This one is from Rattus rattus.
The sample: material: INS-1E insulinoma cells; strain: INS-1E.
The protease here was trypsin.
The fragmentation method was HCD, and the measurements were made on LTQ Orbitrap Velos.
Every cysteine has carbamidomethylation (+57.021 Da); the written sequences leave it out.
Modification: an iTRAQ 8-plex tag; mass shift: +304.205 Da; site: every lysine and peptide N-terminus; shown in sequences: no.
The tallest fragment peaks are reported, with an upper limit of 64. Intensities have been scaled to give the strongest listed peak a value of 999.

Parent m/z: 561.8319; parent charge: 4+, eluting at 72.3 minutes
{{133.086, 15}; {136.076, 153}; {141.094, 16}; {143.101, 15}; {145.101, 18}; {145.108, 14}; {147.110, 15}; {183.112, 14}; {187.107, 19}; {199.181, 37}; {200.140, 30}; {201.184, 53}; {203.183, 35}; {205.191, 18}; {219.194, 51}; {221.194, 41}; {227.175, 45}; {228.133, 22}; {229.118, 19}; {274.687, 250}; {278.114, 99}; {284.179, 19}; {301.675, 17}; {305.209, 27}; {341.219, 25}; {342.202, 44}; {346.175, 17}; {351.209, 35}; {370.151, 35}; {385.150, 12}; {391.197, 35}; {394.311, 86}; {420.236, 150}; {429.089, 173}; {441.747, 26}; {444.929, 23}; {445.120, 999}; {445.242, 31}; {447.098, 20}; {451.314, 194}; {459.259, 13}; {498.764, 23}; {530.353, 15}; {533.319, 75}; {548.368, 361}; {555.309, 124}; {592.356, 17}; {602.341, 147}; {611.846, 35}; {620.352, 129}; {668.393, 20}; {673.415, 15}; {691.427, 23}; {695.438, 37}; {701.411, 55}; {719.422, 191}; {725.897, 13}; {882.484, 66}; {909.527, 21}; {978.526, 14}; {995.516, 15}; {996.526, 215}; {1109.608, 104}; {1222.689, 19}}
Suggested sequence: DLSVYNLLLDVFPK 99%
Modifications: only the fixed ones; Elemental formula: C92[13C]14H170N22[15N]2O28; Calculated mass: 2243.3027 Da; Error: -1.9 ppm; Bonds covered: 12 of 13; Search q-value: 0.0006; Protein: Evolutionarily conserved signaling intermediate in Toll pathway, mitochondrial (Ecsit, Q5XIC2); Position in protein: 124-137; Measured neutral mass: 2243.298 Da; Order not shown by the fragments: D10-V11
Peak assignments:
m/z 451.314: y(1)
m/z 548.368: y(2)
m/z 274.687: y(2)^2
m/z 695.438: y(3)
m/z 909.527: y(5)
m/z 420.236: b(1)
m/z 533.319: b(2)
m/z 620.352: b(3)
m/z 719.422: b(4)
m/z 882.484: b(5)
m/z 996.526: b(6)
m/z 1109.608: b(7)
m/z 1222.689: b(8)
m/z 530.353: y(2)-H2O
m/z 602.341: b(3)-H2O
m/z 701.411: b(4)-H2O
m/z 592.356: a(3)
m/z 691.427: a(4)
m/z 187.107: internal SV
m/z 199.181: internal LL-CO
m/z 200.140: internal NL-CO
m/z 227.175: internal LL
m/z 228.133: internal NL
m/z 229.118: internal LD
m/z 278.114: internal YN
m/z 341.219: internal NLL
m/z 342.202: internal LLD
m/z 391.197: internal YNL
m/z 136.076: Imm-Y
m/z 305.209: tag ion